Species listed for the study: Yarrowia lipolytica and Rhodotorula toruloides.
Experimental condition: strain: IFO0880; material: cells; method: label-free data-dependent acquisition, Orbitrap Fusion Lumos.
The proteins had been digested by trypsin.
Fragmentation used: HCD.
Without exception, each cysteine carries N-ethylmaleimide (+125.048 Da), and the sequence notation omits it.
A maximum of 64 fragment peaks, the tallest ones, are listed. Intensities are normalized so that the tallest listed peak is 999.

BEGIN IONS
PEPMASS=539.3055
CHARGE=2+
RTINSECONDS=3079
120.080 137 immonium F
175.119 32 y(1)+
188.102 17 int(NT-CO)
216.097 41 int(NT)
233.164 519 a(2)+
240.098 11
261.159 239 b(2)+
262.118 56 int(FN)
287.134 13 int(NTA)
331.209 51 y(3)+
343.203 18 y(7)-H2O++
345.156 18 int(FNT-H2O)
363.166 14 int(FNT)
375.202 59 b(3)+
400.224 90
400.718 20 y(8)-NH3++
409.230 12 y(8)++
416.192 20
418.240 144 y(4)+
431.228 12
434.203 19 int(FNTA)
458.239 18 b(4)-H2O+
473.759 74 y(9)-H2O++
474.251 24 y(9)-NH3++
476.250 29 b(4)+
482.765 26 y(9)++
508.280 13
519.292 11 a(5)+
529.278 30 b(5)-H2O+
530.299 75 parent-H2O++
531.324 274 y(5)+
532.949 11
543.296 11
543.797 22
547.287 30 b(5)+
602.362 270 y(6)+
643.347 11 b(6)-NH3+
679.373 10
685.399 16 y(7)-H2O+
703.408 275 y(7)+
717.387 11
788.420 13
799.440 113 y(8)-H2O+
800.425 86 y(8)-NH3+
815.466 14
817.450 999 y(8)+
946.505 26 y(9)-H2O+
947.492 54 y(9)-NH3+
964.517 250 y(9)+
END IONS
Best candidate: IFNTALSGVR (almost certain)
Calculated monoisotopic mass: 1076.5978 Da; Error: -1.3 ppm; Intensity explained: 94%; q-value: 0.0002; Order not fixed by the main ion series: G8-V9